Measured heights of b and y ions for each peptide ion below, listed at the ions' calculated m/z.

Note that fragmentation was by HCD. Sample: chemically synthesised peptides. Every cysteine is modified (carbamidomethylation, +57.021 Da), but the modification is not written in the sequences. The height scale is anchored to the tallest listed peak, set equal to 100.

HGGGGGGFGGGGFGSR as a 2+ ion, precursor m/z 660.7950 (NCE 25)
- 175.119 [6] "y1"
- 195.088 [100] "b2"
- 252.109 [10] "b3"
- 262.151 [1] "y2"
- 309.131 [11] "b4"
- 319.172 [3] "y3"
- 366.152 [7] "b5"
- 423.173 [7] "b6"
- 466.241 [3] "y4"
- 480.195 [6] "b7"
- 501.712 [1] "b13++"
- 523.262 [3] "y5"
- 535.244 [2] "y13++"
- 563.755 [1] "y14++"
- 580.284 [6] "y6"
- 592.266 [32] "y15++"
- 627.263 [15] "b8"
- 637.305 [8] "y7"
- 684.285 [5] "b9"
- 694.327 [29] "y8"
- 741.306 [4] "b10"
- 798.328 [2] "b11"
- 841.395 [10] "y9"
- 855.349 [3] "b12"
- 898.417 [11] "y10"
- 955.438 [11] "y11"
- 1002.418 [4] "b13"
- 1012.460 [9] "y12"
- 1059.439 [3] "b14"
- 1069.481 [17] "y13"
- 1126.502 [90] "y14"
- 1146.471 [3] "b15"
- 1183.524 [82] "y15"

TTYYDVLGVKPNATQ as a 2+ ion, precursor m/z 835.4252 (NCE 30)
- 147.076 [25] "y1"
- 203.103 [26] "b2"
- 248.124 [21] "y2"
- 319.161 [2] "y3"
- 366.166 [25] "b3"
- 433.204 [1] "y4"
- 529.229 [6] "b4"
- 530.257 [95] "y5"
- 644.256 [26] "b5"
- 658.352 [78] "y6"
- 743.325 [14] "b6"
- 757.420 [15] "y7"
- 762.391 [2] "b14++"
- 814.442 [100] "y8"
- 856.409 [4] "b7"
- 913.430 [6] "b8"
- 927.526 [67] "y9"
- 1012.499 [4] "b9"
- 1026.594 [18] "y10"
- 1141.621 [27] "y11"
- 1304.684 [18] "y12"
- 1351.689 [2] "b12"
- 1422.726 [2] "b13"
- 1467.748 [5] "y13"
- 1523.774 [2] "b14"

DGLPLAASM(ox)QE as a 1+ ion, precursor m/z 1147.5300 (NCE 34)
- 148.060 [3] "y1"
- 276.119 [63] "y2"
- 286.140 [16] "b3"
- 383.193 [37] "b4"
- 423.154 [56] "y3"
- 496.277 [47] "b5"
- 510.186 [35] "y4"
- 567.314 [63] "b6"
- 581.224 [26] "y5"
- 638.351 [51] "b7"
- 652.261 [29] "y6"
- 725.383 [15] "b8"
- 765.345 [4] "y7"
- 862.398 [100] "y8"
- 872.418 [7] "b9"
- 975.482 [4] "y9"
- 1000.477 [6] "b10"
- 1032.503 [4] "y10"

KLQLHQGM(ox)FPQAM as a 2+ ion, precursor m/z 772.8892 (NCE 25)
- 242.186 [11] "b2"
- 446.207 [46] "y4"
- 483.329 [9] "b4"
- 550.289 [13] "b9++"
- 593.275 [17] "y5"
- 598.816 [18] "b10++"
- 620.388 [23] "b5"
- 662.845 [77] "b11++"
- 698.364 [100] "b12++"
- 708.842 [9] "y12++"
- 748.446 [22] "b6"
- 925.391 [11] "y8"
- 952.503 [9] "b8"
- 1062.450 [13] "y9"
- 1099.572 [53] "b9"